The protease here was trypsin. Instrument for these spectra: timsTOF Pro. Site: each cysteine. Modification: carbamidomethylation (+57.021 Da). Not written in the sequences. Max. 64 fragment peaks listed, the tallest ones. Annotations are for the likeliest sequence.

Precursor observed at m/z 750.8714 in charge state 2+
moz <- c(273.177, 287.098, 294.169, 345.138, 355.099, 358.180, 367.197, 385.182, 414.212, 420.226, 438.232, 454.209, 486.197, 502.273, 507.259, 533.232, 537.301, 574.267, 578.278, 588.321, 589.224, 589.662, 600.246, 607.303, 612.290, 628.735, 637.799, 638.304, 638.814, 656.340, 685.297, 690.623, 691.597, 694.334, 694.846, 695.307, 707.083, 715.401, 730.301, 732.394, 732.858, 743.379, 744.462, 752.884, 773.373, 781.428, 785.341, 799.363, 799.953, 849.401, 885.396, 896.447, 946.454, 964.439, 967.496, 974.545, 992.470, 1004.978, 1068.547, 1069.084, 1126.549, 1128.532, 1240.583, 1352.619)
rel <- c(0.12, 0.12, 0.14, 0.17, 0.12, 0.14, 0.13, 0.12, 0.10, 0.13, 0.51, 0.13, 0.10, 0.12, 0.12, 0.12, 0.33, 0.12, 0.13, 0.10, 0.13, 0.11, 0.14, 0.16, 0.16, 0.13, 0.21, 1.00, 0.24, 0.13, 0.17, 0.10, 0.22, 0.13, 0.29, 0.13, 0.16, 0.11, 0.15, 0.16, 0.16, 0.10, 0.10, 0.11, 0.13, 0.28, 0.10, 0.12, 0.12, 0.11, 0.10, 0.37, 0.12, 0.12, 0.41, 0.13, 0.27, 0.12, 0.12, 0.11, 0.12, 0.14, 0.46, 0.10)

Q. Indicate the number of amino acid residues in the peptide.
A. 14 amino acid residues.

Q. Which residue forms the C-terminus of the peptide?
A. Lysine, written K.

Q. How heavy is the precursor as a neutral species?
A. Using (m/z − 1.00728) × 2, the mass is 1499.728 Da.

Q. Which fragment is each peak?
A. 345.14 -> int(DGTA), 358.18 -> b3-H2O, 420.23 -> y4-H2O, 438.23 -> y4, 537.30 -> y5, 612.29 -> y12-NH3^2, 694.33 -> y13^2, 781.43 -> y7, 896.45 -> y8, 964.44 -> b9, 967.50 -> y9, 1068.55 -> y10, 1240.58 -> y12

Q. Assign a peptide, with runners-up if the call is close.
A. LFDGTADIMVSFGK
Estimated confidence: 99%